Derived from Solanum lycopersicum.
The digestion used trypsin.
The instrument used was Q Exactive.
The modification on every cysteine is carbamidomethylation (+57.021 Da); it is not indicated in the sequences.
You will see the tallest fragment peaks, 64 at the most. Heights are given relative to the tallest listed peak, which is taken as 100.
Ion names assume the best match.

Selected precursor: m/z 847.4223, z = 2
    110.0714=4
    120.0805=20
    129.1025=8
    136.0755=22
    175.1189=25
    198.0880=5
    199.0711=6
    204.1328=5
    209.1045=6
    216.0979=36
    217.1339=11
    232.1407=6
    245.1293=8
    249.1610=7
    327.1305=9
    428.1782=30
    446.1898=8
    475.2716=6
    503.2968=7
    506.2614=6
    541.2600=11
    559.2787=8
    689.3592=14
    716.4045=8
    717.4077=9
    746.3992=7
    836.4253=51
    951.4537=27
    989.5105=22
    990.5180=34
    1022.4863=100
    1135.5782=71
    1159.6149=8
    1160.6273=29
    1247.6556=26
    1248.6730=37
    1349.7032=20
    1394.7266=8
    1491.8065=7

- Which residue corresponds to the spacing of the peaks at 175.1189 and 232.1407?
  Gap of 57.0218 observed, consistent with residue mass 57.0215 for glycine (G).

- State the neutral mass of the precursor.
  (m/z − 1.00728) × 2 = 1692.830 Da.

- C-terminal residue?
  Arginine (R).

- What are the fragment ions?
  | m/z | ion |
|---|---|
| 175.1189 | y1 |
| 232.1407 | y2 |
| 503.2968 | y5 |
| 689.3592 | y7 |
| 836.4253 | y8 |
| 951.4537 | y9 |
| 1022.4863 | y10 |
| 1135.5782 | y11 |
| 1248.6730 | y12 |
| 1349.7032 | y13 |
| 216.0979 | b2 |
| 446.1898 | b4 |
| 559.2787 | b5 |
| 198.0880 | b2-H2O |
| 199.0711 | b2-NH3 |
| 327.1305 | b3-H2O |
| 428.1782 | b4-H2O |
| 541.2600 | b5-H2O |
| 120.0805 | immonium F |

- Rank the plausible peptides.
  1. NTETLIADFGESAIGR, 0.99

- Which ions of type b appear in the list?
  b2, b4 and b5.

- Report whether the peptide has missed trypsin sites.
  No missed cleavages.

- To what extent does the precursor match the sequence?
  The expected m/z is 847.4232, making the error -1.1 ppm.